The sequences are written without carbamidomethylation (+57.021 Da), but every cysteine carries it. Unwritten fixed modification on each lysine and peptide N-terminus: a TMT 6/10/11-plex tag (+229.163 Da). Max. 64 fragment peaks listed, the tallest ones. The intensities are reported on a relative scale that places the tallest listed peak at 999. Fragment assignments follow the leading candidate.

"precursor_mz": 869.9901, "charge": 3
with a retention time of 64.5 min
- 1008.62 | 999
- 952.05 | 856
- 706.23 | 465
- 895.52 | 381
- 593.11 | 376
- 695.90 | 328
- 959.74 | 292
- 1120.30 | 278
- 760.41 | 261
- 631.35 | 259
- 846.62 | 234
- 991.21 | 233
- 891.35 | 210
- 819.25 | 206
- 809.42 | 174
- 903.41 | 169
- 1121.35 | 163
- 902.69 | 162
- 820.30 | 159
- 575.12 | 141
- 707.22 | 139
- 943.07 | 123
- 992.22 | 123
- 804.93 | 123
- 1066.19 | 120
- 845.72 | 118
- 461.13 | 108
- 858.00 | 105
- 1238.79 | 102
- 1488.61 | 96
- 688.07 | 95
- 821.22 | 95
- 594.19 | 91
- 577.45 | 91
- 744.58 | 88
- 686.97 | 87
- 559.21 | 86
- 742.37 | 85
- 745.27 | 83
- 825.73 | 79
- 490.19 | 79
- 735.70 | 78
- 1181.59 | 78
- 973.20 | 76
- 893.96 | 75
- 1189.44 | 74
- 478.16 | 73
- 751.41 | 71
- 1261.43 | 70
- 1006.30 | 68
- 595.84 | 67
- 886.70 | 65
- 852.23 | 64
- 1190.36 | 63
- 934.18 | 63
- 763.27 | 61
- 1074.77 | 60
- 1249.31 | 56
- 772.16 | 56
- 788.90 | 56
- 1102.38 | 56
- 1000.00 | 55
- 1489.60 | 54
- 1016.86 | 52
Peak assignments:
| m/z | ion |
|---|---|
| 461.13 | y4-NH3 |
| 478.16 | y4 |
| 490.19 | b2 |
| 559.21 | b3-H2O |
| 575.12 | y5-H2O |
| 593.11 | y5 |
| 594.19 | y5 isotope |
| 631.35 | b11-H3PO4^2 |
| 695.90 | b12-H3PO4^2 |
| 706.23 | b4 or y6 |
| 744.58 | b12^2 |
| 760.41 | b13-H3PO4^2 |
| 763.27 | b5 |
| 788.90 | b14-H3PO4^2 |
| 809.42 | b13^2 |
| 819.25 | y7 |
| 891.35 | b7 |
| 895.52 | b15^2 |
| 934.18 | y8 |
| 952.05 | b16^2 |
| 973.20 | y9-H2O |
| 991.21 | y9 |
| 992.22 | y9 isotope |
| 1006.30 | b8 |
| 1008.62 | b17^2 |
| 1016.86 | b18-H3PO4^2 |
| 1066.19 | b18^2 |
| 1102.38 | y10-H2O |
| 1120.30 | y10 |
| 1189.44 | b21-H3PO4^2 |
| 1238.79 | b21^2 |
| 1249.31 | y11 |
| 1261.43 | b11-H3PO4 |
Top candidate: MESEGGADDS(+79.97)AEEGDLLDDDDN
Certainty: 98%
Modifications: phosphorylation on S10 | Error: -1.7 ppm | Bond coverage: 13 of 21 | Source protein: Heterogeneous nuclear ribonucleoproteins C1/C2 (HNRNPC, P07910) | Taxon: Homo sapiens | Order not fixed by the main ion series: M1-E2, S3-G5, G6-A7, D9-A11

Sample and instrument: Sampled organism(s): Homo sapiens. Experimental condition: strain: HEK293T; material: cells; extract: phosphopeptide enrichment (Fe-NTA); fraction: 1. Digestion was done with trypsin. Spectra were acquired by CID fragmentation; the instrument was Orbitrap Fusion Lumos. Fragment masses are of low resolution, good to about 0.5 m/z.